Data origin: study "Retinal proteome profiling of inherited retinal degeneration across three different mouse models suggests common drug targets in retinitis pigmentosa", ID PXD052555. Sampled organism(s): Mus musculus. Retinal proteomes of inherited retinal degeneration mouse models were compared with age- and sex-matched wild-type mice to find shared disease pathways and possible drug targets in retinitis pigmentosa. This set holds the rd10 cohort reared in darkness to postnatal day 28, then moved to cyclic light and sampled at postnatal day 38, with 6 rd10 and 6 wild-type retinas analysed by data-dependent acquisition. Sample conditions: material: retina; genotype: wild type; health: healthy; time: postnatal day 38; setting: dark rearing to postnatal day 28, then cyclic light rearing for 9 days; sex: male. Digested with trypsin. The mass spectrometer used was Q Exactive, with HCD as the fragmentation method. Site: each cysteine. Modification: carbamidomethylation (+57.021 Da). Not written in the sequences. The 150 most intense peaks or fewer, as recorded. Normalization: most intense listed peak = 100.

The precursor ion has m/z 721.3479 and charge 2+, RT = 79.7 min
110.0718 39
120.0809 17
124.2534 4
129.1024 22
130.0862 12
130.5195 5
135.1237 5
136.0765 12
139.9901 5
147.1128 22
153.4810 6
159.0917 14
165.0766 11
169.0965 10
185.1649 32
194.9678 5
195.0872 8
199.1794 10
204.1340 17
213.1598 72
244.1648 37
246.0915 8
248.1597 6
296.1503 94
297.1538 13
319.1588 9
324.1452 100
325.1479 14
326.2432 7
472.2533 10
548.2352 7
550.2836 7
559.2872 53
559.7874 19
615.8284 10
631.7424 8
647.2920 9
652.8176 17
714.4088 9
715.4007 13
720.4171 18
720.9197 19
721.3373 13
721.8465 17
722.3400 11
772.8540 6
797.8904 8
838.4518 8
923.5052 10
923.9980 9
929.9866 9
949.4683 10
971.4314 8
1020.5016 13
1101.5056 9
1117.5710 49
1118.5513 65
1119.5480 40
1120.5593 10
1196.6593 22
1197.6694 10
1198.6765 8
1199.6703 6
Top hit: HWPFQVVNDGDK, confident
Mods: none
Formula: C66H92N18O19
Calculated mass: 1440.6786 Da
Error: +1.8 ppm
Bond coverage: 6 of 11
Peaks accounted for:
110.0718  immonium H
120.0809  immonium F
129.1024  y_1-H2O
130.0862  y_1-NH3
147.1128  y_1
159.0917  immonium W
296.1503  a_2
297.1538  a_2 13C
319.1588  y_3
324.1452  b_2
325.1479  b_2 13C
472.2533  PFQV internal
548.2352  y_5
647.2920  y_6
652.8176  y_11^2+
1101.5056  y_10-NH3
1118.5513  y_10
1119.5480  y_10 13C
1120.5593  y_10 13C2